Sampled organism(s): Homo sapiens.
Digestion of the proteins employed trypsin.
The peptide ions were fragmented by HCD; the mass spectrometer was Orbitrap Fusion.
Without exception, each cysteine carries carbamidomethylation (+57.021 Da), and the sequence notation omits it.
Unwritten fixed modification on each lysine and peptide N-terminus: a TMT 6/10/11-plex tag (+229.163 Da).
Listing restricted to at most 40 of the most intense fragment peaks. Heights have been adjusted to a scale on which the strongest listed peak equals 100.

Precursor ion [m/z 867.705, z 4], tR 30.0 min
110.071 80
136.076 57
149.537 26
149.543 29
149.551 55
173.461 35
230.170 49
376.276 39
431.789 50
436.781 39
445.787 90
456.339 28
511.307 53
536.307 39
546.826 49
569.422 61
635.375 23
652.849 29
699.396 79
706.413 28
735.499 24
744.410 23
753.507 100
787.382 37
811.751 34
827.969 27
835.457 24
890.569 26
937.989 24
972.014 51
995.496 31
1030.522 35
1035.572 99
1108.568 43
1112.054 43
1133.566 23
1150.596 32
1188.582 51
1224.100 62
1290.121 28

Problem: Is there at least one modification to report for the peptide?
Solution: Yes, it bears deamidation on N16.

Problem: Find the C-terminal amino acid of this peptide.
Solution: Lysine, symbol K.

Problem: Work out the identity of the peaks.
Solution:
immonium H 110.07
tag ion 230.17
y1 376.28
b6-H2O 2+ 436.78
b6 2+ 445.79
b2 456.34
b7 2+ 511.31
y2 536.31
b8 2+ 546.83
b3 569.42
y3 635.38
y4 706.41
b5-H2O 735.50
b5 753.51
b16 3+ 811.75
y10 2+ 827.97
y5 835.46
b6 890.57
y12 2+ 972.01
y7 1035.57
y14 2+ 1108.57
y8-NH3 1133.57
y8 1150.60
y15 2+ 1188.58
y16 2+ 1224.10

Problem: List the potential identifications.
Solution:
  LILPSHMACCLCQFKN[Deamidated]SIEAVCK (0.99)